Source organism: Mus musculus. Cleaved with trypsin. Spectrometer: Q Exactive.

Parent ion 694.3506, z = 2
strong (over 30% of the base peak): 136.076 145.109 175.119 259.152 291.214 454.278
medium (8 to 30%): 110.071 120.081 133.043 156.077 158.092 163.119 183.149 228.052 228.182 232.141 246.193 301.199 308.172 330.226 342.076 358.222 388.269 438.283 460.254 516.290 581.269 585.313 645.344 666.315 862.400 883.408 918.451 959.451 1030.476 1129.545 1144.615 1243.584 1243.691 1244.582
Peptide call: [+144.1021]-NVFC[+57.0215]GTYNIR 90%
Modifications: an iTRAQ 4-plex tag on the N-terminus and carbamidomethylation on C4
Elemental formula: C58[13C]3H94N17[15N]O17S
Calculated mass: 1386.6836 Da
Mass error: +2.2 ppm
Bonds covered: 4 of 9
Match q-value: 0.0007
Protein's organism: Mus musculus
Measured neutral mass: 1386.687 Da
Residues whose order the peaks leave open: C4-I9
Ion assignments: 175.119 [y1] | 883.408 [y7] | 1030.476 [y8] | 1129.545 [y9] | 259.152 [b1] | 358.222 [b2] | 158.092 [y1-NH3] | 330.226 [a2] | 120.081 [Imm-F] | 133.043 [Imm-C(cam)] | 136.076 [Imm-Y] | 145.109 [intact tag]